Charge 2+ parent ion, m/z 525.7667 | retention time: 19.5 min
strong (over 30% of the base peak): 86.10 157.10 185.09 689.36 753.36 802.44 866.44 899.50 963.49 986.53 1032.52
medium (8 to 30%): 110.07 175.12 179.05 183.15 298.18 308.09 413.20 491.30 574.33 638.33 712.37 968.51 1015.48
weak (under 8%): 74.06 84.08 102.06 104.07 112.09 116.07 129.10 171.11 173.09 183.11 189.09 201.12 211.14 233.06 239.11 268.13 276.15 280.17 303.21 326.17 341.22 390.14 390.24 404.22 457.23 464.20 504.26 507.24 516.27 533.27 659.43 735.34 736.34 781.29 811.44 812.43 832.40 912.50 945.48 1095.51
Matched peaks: [(175.12, "y1"), (303.21, "y2"), (390.24, "y3"), (491.30, "y4"), (638.33, "y5"), (753.36, "y6"), (866.44, "y7"), (963.49, "y8"), (185.09, "b2"), (298.18, "b3"), (413.20, "b4"), (574.33, "y5-64"), (689.36, "y6-64"), (735.34, "y6-18"), (736.34, "y6-17"), (802.44, "y7-64"), (899.50, "y8-64"), (945.48, "y8-18"), (280.17, "b3-18"), (157.10, "a2"), (183.15, "int(PI-28)"), (189.09, "int(TS)"), (211.14, "int(PI)"), (326.17, "int(PID)"), (74.06, "immonium T"), (84.08, "immonium K-17"), (86.10, "immonium L/I"), (112.09, "immonium R-17")]
Leading candidate: SPIDM[+15.9949]TSKR (firm)
PTMs: oxidation on M5
Calculated monoisotopic mass: 1049.5175 Da
Error: +1.2 ppm
Matched intensity: 64%
Bonds covered: 8 of 8
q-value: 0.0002
Species: Homo sapiens
Measured neutral mass: 1049.519 Da
Stretches of unproven order: none

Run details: organism=Homo sapiens. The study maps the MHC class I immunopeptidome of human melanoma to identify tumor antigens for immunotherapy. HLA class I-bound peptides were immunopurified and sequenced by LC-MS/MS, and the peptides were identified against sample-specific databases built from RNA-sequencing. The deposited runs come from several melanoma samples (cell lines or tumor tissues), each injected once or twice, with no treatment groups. Protease digestion: not performed. The instrument in this experiment was orbitrap.